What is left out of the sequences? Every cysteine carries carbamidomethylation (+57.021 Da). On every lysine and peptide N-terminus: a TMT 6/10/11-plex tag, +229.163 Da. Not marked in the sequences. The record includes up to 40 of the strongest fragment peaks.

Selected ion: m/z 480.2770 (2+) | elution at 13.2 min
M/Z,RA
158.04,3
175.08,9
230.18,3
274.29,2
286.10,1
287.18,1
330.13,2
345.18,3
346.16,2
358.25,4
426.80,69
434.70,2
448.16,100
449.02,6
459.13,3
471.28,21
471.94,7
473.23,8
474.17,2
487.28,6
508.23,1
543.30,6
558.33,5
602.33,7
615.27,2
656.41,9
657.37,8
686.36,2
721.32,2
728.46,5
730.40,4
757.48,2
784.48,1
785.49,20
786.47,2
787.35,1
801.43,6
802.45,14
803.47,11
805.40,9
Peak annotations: 175.08: y1, 473.23: y5, 602.33: y6, 358.25: b1, 487.28: b2, 558.33: b3, 728.46: b5, 785.49: b6, 158.04: y1-NH3, 757.48: a6, 471.28: precursor-H2O^2+, 474.17: y5 iso1, 786.47: b6 iso1
What it could be:
* QEAVAGR (prob. 0.99)
Modifications: only the fixed ones | Monoisotopic mass: 958.5399 Da | Share of listed intensity explained: 25% | Bonds covered: 5 of 6 | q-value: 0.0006

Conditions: The specimen is from Homo sapiens. Recorded for this sample: fraction: 5. The digest was prepared with trypsin. The measurements used Orbitrap Fusion Lumos as the mass spectrometer and CID for fragmentation. Fragment masses are of low resolution, good to about 0.5 m/z.